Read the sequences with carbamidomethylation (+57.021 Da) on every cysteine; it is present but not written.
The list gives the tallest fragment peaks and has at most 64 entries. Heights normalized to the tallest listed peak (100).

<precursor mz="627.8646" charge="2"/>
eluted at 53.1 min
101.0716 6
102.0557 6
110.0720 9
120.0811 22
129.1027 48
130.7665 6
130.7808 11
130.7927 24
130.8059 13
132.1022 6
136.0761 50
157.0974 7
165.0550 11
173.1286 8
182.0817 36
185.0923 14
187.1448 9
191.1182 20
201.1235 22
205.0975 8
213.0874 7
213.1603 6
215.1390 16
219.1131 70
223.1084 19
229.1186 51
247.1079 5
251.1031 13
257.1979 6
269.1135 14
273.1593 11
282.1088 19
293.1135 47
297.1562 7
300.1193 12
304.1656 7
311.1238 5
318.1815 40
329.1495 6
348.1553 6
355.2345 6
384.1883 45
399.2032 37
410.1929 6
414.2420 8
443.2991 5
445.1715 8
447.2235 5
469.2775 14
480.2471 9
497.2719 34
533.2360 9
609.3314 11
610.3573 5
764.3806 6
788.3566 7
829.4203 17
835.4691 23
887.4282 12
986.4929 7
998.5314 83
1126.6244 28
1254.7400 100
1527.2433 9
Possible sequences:
- KKYGVDLIRY (0.90)
Mass error: +1.1 ppm | Explained intensity: 19% | Backbone bonds with an ion: 4 of 9 | Organism: Homo sapiens | Neutral mass: 1253.715 Da | Stretches of unproven order: G4-R9
What each peak is: 182.0817 is y1, 835.4691 is y7, 998.5314 is y8, 1126.6244 is y9, 257.1979 is b2, 136.0761 is Y immonium

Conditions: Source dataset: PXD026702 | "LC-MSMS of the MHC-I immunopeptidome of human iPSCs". The analysed material came from Homo sapiens. Sample details: strain: Fibro-iPSC; material: cells; treatment: interferon gamma; dose: 40 ng/mL; time: 72 hours; extract: MHC class I immunoprecipitation (W6/32). Digestion protocol: none (no protease). Data acquired on Q Exactive HF.